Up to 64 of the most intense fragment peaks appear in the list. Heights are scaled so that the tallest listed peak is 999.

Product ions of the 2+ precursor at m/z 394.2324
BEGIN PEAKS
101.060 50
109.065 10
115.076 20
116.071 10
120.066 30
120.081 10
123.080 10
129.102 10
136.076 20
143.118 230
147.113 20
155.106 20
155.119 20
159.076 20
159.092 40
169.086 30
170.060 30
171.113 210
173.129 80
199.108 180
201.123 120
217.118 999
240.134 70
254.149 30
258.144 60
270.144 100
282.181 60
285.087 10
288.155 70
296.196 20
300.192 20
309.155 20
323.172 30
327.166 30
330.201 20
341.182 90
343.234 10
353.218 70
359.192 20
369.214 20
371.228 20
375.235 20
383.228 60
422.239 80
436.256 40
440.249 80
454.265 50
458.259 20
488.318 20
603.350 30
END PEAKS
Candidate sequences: {"VASISLPT": 0.99}
PTMs: none
Chemical formula: C35H62N8O12
Precursor mass error: +1.9 ppm
Matched intensity: 72%
Bond coverage: 6 of 7
Peptide ends: one end was not made by the enzyme
Stretches of unproven order: V1-A2
Marked peaks:
y1 120.066
a2 143.118
int AS 159.076
b2 171.113
int SI-CO 173.129
y2-H2O 199.108
int SI 201.123
y2 217.118
b3-H2O 240.134
b3 258.144
int SIS-H2O 270.144
int SIS 288.155
y3 330.201
a4 343.234
b4-H2O 353.218
int ASIS 359.192
b4 371.228
b5-H2O 440.249
b5 458.259

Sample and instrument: This one is from Mus musculus. Conditions of this sample: material: brain. The peptides result from digestion with trypsin. The experiment used Q Exactive as its mass spectrometer.